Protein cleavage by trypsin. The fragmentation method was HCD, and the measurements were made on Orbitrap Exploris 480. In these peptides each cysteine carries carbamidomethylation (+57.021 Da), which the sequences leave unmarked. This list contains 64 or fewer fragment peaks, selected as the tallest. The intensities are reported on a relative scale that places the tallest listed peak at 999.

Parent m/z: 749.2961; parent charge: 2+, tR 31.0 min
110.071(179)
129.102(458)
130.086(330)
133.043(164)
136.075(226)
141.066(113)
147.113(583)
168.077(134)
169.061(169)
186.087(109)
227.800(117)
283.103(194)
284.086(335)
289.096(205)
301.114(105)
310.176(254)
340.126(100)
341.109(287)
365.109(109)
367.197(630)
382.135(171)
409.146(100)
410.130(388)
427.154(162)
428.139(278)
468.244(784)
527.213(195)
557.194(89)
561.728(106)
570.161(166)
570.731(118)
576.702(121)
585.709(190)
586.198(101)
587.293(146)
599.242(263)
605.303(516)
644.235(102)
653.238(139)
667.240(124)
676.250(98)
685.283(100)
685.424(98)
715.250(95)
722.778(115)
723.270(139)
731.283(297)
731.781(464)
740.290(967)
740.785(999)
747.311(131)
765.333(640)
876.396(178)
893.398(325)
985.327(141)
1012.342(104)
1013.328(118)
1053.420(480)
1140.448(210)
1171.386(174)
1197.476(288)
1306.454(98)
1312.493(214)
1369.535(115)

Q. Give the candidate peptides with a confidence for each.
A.
#1 QGDGSCQCHTGYK, probability 99%

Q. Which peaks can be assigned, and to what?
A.
ion	m/z
y_1	147.113
y_2	310.176
y_3	367.197
y_4	468.244
y_5	605.303
y_6	765.333
y_7	893.398
y_8	1053.420
y_8(2+)	527.213
y_9	1140.448
y_9(2+)	570.731
y_10	1197.476
y_10(2+)	599.242
y_11	1312.493
y_12	1369.535
b_2	186.087
b_3	301.114
b_12(2+)	676.250
y_1-H2O	129.102
y_1-NH3	130.086
y_5-H2O	587.293
y_9-H2O(2+)	561.728
b_2-H2O	168.077
b_2-NH3	169.061
b_3-H2O	283.103
b_3-NH3	284.086
b_4-H2O	340.126
b_4-NH3	341.109
b_5-H2O	427.154
b_5-NH3	428.139
b_7-H2O	715.250
b_9-H2O	1012.342
b_9-NH3	1013.328
b_10-H2O(2+)	557.194
b_11-NH3	1171.386
b_11-H2O(2+)	585.709
b_11-NH3(2+)	586.198
b_12-H2O(2+)	667.240
prec-H2O(2+)	740.290
prec-NH3(2+)	740.785
internal-CQ	289.096
immonium H	110.071
immonium C(cam)	133.043
immonium Y	136.075

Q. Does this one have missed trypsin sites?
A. No.

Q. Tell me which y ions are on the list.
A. y1, y2, y3, y4, y5, y6, y7, y8, y9, y10, y11 and y12.